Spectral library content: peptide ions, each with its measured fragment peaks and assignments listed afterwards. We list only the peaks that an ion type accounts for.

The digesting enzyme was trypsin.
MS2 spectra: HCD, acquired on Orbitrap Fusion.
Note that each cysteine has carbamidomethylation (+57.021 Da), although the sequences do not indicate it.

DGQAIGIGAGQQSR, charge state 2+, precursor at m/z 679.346
175.119 140 y1
186.087 74 int GQ
301.115 254 b3
344.156 72 a4
355.125 108 b4-NH3
372.151 342 b4
457.240 138 a5
485.236 104 b5
575.290 147 y5
646.327 127 y6
703.347 652 y7
816.429 165 y8
873.453 999 y9
986.531 247 y10
1057.575 164 y11
ID confidence: secure, 99%

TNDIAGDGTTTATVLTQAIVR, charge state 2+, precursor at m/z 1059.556
175.119 203 y1
201.123 86 int TV
216.097 120 b2
274.187 94 y2
300.154 85 int DIA
314.098 67 b3-NH3
331.125 999 b3
343.160 71 int NDI
416.213 236 a4
426.199 79 b4-H2O
444.208 187 b4
458.308 136 y4
497.235 97 b5-H2O
515.246 116 b5
586.366 131 y5
687.412 274 y6
800.500 373 y7
899.566 175 y8
1000.614 364 y9
1071.655 239 y10
1172.700 361 y11
1273.748 311 y12
1374.788 100 y13
1375.786 115 y13 isotope
1431.819 266 y14
1546.845 76 y15
1547.851 104 y15 isotope
1586.847 73 y16-NH3
1603.856 257 y16
1604.867 355 y16 isotope
1656.892 80 y17-H2O
1674.899 260 y17
ID confidence: secure, 99%